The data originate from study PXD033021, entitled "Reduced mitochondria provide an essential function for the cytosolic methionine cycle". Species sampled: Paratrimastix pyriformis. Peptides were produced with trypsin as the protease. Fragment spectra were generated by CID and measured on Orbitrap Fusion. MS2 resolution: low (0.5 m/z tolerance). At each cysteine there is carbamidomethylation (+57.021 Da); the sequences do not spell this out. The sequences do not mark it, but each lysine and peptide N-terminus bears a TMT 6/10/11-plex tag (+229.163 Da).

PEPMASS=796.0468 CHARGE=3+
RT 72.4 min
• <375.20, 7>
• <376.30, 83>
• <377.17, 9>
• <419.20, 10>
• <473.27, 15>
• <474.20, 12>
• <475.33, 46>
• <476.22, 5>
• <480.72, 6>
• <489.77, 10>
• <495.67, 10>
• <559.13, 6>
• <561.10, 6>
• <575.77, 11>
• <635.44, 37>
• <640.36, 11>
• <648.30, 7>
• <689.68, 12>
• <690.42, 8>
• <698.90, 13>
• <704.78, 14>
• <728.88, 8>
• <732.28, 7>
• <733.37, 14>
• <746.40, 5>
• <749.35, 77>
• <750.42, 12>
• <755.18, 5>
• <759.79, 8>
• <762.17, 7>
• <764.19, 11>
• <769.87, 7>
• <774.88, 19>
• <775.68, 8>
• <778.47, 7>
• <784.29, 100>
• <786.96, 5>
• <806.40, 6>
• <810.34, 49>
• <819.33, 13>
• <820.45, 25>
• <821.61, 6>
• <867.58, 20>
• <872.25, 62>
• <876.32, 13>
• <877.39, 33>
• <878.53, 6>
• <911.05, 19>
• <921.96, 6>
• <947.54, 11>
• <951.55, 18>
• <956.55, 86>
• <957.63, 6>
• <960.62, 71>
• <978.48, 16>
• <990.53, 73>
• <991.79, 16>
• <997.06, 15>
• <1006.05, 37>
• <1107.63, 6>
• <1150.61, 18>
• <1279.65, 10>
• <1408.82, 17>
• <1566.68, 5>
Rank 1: ESDSTGAICEQ(deam)GTANCVK
Estimated probability: 99%
Share of listed intensity explained: 71%; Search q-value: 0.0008; From protein: PSI domain-containing protein (PAPYR_1971, A0ABQ8USA2)
Identified fragments: 376.30 -> y1 | 377.17 -> y1 iso1 | 475.33 -> y2 | 476.22 -> y2 iso1 | 489.77 -> y7(2+) | 575.77 -> b9(2+) | 635.44 -> y3 | 640.36 -> b10(2+) | 648.30 -> b4 | 698.90 -> y10(2+) | 704.78 -> b11(2+) | 733.37 -> b12(2+) | 746.40 -> y11-18(2+) | 749.35 -> b5 or y4 | 774.88 -> b13-18(2+) | 778.47 -> a6 | 784.29 -> b13(2+) | 806.40 -> b6 | 810.34 -> b14-18(2+) | 819.33 -> b14(2+) or y13(2+) | 820.45 -> y5 | 821.61 -> y5 iso1 | 867.58 -> b15-18(2+) | 876.32 -> b15(2+) | 877.39 -> b7 | 878.53 -> b7 iso1 | 947.54 -> b16-18(2+) | 956.55 -> b16(2+) | 978.48 -> y7 | 990.53 -> b8 | 997.06 -> b17-18(2+) | 1006.05 -> b17(2+) | 1107.63 -> y8 | 1150.61 -> b9 | 1279.65 -> b10 | 1566.68 -> b13